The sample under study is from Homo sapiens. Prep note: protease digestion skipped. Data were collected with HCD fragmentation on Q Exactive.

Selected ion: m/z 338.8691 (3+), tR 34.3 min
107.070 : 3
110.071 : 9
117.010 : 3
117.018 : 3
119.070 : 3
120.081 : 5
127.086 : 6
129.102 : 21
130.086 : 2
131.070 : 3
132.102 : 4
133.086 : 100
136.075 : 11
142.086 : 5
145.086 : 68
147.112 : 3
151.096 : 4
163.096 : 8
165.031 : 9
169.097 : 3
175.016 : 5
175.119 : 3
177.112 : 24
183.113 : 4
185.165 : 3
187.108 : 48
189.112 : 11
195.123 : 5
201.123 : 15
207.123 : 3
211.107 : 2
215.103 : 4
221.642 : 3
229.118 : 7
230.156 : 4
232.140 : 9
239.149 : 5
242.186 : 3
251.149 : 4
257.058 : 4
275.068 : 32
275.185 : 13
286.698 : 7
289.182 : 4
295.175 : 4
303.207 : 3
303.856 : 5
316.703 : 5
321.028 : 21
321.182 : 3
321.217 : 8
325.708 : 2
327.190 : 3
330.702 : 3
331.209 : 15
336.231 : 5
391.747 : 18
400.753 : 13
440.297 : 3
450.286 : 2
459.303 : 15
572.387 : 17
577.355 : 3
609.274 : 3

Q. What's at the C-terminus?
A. Arginine, i.e. R.

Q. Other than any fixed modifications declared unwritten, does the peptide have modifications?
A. None to report.

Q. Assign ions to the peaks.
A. 187.11 a2; 391.75 y7-H2O^2; 572.39 y5; 331.21 y3; 459.30 y4; 400.75 y7^2; 232.14 y2; 286.70 y5^2; 336.23 y6^2; 230.16 y4^2; 215.10 b2; 175.12 y1; 221.64 y4-NH3^2; 450.29 y8^2

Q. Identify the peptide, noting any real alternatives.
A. DVEVLKVGR, near certain

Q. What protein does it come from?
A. Integrator complex subunit 1 (INTS1, Q8N201), residues 690 to 698.